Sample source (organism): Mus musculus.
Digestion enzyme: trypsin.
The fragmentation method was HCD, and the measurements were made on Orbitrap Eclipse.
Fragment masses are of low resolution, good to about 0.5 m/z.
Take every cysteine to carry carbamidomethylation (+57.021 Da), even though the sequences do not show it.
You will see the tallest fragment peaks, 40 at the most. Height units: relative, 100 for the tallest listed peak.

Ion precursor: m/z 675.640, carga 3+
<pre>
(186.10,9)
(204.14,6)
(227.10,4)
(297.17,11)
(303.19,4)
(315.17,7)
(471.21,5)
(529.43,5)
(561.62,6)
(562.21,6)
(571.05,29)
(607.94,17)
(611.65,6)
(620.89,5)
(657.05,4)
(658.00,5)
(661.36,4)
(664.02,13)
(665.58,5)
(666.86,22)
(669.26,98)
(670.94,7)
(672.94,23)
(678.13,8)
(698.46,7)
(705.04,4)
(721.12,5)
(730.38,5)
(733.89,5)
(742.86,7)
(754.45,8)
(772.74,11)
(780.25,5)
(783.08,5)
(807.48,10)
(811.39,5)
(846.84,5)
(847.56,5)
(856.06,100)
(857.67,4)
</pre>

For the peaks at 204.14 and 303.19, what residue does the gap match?
Observed 99.05, residue mass 99.07, matched to valine (V).

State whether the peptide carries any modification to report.
Modifications to report: none.

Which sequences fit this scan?
EGQPEEDGKEDLHEEVGK [99%]

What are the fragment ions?
204.14: y2; 303.19: y3; 698.46: y6; 811.39: y7; 620.89: y11(2+); 742.86: y13(2+); 807.48: y14(2+); 856.06: y15(2+); 571.05: y15(3+); 315.17: b3; 607.94: b11(2+); 186.10: y2-18; 297.17: b3-18

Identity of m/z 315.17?
The annotation at m/z 315.17 is b3, which stands for the first 3 residues (EGQ), charge 1+.

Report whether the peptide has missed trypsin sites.
The sequence shows 1: after K9.

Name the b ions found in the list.
b3 and b11.

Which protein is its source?
High mobility group nucleosome-binding domain-containing protein 5 (Hmgn5, Q9JL35), residues 237 to 254.